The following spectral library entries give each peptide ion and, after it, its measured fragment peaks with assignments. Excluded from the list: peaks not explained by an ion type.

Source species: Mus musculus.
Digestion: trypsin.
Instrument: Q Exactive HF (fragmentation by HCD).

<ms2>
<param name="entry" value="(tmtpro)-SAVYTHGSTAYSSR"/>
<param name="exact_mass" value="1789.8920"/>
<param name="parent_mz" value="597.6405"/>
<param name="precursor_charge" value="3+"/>
<MZ>110.07 112.09 136.08 158.09 167.09 175.12 195.09 211.12 239.11 245.13 262.15 296.14 317.15 332.16 349.18 392.25 435.29 445.27 463.28 474.22 482.27 483.23 495.22 510.78 512.25 534.36 545.29 554.29 562.35 583.29 595.81 631.33 666.32 684.33 697.42 725.42 753.36 771.37 798.47 808.46 810.38 826.47 828.39 947.43 965.45 1048.48 1066.49 1211.55 1229.56 1328.63</MZ>
<rel_int>100 2 45 5 5 12 11 3 5 5 2 3 4 4 4 11 4 3 38 5 3 12 3 4 6 10 2 2 66 9 4 2 2 14 6 35 3 23 4 14 9 20 97 3 30 3 14 2 11 3</rel_int>
<ion>"immonium H" "immonium R-17" "immonium Y" "y1-17" "int. HG-28" "y1" "int. HG" "int. TH-28" "int. TH" "y2-17" "y2" "int. THG" "int. GSTA" "y3-17" "y3" "b1" "a2" "b2-18" "b2" "y9-18^2" "b6^2" "y9^2" "y4-17" "b7^2" "y4" "a3" "b8-18^2" "b8^2" "b3" "y5" "b9-18^2" "b10-18^2" "y6-18" "y6" "a4" "b4" "y7-18" "y7" "a5" "b5-18" "y8-18" "b5" "y8" "y9-18" "y9" "y10-18" "y10" "y11-18" "y11" "y12"</ion>
</ms2>
Assignment confidence: 99%